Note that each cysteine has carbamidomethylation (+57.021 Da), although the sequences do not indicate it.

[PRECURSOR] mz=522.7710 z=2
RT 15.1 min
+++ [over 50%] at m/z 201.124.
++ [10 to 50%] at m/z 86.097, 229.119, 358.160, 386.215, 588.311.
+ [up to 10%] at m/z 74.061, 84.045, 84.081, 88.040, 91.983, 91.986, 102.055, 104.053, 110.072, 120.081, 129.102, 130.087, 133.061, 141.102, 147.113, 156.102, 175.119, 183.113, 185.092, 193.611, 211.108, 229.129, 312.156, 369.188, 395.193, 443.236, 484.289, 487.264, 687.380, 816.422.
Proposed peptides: {"DIEVTTPGGR": "99%"}
Modified residues: none; Chemical formula: C43H73N13O17; Calculated monoisotopic mass: 1043.5247 Da; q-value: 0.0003; Protein's organism: Vibrio anguillarum; Precursor neutral mass: 1043.527 Da; Order not fixed by the main ion series: D1-I2, P7-G9
Fragment assignments:
a2: 201.124
b2: 229.119
y6: 588.311
imm. L/I: 86.097
y4: 386.215
b3: 358.160
imm. E: 102.055
y7: 687.380
y5: 487.264
y1: 175.119
y4-17: 369.188
y8: 816.422
a1: 88.040
imm. T: 74.061
imm. E-18: 84.045
b2-18: 211.108

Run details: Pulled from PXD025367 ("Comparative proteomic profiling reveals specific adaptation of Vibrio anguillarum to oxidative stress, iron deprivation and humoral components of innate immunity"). Origin (species): Vibrio anguillarum. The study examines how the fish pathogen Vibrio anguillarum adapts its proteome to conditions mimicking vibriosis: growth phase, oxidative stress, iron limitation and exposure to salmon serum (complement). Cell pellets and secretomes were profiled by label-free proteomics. Proteins were cut into peptides with trypsin. Data were collected with HCD fragmentation on Q Exactive.